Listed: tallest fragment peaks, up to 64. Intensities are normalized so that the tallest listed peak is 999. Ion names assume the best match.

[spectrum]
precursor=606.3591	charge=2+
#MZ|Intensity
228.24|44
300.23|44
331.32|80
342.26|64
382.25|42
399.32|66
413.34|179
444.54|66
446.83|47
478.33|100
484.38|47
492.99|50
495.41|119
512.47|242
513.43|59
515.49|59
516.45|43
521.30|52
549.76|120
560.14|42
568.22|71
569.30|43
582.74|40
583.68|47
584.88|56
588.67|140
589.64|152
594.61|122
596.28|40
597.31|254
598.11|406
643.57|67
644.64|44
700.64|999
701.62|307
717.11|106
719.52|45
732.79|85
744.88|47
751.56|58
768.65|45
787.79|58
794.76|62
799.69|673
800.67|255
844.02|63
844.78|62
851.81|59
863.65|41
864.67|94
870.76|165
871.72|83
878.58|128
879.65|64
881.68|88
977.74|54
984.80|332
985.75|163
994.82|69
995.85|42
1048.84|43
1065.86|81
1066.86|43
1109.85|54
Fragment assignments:
mz,ion
331.32,y3
444.54,y4
515.49,y5
643.57,y6
700.64,y7
799.69,y8
870.76,y9
984.80,y10
492.99,y10(2+)
228.24,b2
413.34,b4
512.47,b5
768.65,b8
881.68,b9
994.82,b10
1065.86,b11
495.41,b5-NH3
751.56,b8-NH3
863.65,b9-H2O
864.67,b9-NH3
977.74,b10-NH3
1048.84,b11-NH3
484.38,a5
597.31,prec-H2O(2+)
513.43,b5 isotope
701.62,y7 isotope
800.67,y8 isotope
871.72,y9 isotope
985.75,y10 isotope
995.85,b10 isotope
1066.86,b11 isotope
Match: INNAVGQALLAK (0.99)
Modified residues: none
Molecular formula: C53H94N16O16
Error: +0.2 ppm
Backbone bonds with an ion: 10 of 11
Neutral mass: 1210.704 Da

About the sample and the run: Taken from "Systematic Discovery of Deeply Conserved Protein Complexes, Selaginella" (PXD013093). Material from Selaginella moellendorffii was analysed. The protease here was trypsin. What were the spectra measured on? Orbitrap Fusion Lumos. Expect fragment mass errors of up to 0.5 m/z.